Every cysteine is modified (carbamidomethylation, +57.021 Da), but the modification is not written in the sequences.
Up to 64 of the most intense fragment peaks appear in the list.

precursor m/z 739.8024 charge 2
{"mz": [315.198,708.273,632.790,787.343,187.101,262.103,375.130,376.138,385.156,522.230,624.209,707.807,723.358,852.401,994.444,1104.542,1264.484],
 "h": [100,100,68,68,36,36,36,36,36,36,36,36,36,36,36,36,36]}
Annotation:
187.101,a2+
375.130,b3+
522.230,y4+
707.807,precursor-CH4SO++
723.358,y6-CH4SO+
787.343,y6+
852.401,y7-CH4SO+
1264.484,y10+
Assignment: DVCTSEHQEM(ox)AR (90%)
Modified residues: oxidation on M10
Molecular formula: C56H91N19O24S2
Monoisotopic mass: 1477.5926 Da
Mass error: -1.6 ppm
Matched intensity: 40%
Bonds covered: 4 of 11
Measured neutral mass: 1477.590 Da
Order not shown by the fragments: D1-V2, T4-E6, H7-Q8, E9-R12

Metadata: Species sampled: Vitis vinifera. Sample details: material: leaf apoplastic fluid; extract: apoplastic proteins, methanol/ammonium acetate precipitated, in-gel trypsin digest. Protease: trypsin. Instrument of acquisition: TripleTOF 6600.